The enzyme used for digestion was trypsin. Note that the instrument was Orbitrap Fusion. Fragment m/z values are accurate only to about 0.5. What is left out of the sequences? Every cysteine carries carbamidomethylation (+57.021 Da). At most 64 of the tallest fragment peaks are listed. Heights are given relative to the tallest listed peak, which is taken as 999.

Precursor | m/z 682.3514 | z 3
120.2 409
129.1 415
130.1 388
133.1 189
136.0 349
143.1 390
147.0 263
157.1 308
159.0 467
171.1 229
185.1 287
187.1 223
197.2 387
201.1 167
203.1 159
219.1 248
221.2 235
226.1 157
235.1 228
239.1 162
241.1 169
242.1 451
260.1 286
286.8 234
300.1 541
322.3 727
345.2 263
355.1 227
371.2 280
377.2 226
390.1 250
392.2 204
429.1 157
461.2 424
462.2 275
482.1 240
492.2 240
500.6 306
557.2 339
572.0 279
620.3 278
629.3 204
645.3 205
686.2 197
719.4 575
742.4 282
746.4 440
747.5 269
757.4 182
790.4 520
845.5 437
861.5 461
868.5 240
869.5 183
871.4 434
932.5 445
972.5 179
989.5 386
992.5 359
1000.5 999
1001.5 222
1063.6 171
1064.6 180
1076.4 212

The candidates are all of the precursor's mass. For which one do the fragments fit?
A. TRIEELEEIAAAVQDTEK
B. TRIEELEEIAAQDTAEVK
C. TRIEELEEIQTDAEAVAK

A; TRIEELEEIAAAVQDTEK.

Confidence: secure
Interpreted peaks: 1000.5 [b8], 719.4 [y6], 790.4 [y7], 861.5 [y8], 932.5 [y9], 871.4 [b7], 129.1 [y1-18], 557.2 [b9^2], 742.4 [b6], 371.2 [b3], 620.3 [y5], 147.0 [y1], 492.2 [y4], 377.2 [y3], 1001.5 [b8 13C], 629.3 [b5], 972.5 [y17^2 or a8], 241.1 [b2-17]